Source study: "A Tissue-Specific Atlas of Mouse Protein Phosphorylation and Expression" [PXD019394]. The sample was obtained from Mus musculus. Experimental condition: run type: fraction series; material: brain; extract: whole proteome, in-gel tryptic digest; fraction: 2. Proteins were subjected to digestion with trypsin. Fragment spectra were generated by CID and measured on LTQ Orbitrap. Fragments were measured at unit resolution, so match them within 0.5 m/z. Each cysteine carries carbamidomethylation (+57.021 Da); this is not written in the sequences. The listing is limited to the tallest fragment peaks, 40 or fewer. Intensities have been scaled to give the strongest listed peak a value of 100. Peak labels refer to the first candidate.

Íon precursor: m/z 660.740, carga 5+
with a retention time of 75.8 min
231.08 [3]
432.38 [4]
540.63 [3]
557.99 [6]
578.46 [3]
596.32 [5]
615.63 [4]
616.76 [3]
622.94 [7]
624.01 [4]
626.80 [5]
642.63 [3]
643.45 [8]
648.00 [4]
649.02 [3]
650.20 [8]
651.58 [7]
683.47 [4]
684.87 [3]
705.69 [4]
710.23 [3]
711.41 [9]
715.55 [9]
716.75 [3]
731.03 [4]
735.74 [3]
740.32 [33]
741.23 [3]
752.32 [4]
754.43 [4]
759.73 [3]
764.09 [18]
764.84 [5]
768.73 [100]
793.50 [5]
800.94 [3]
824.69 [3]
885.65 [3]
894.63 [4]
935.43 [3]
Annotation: [(793.50, "y7"), (894.63, "y8 +T"), (231.08, "b2 +TE")]
Putative peptide: TEIVQLLLQHMAHPDAATTN(deam)GYTPLHISAR
Conf.: very low, 25%
Precursor neutral mass: 3298.664 Da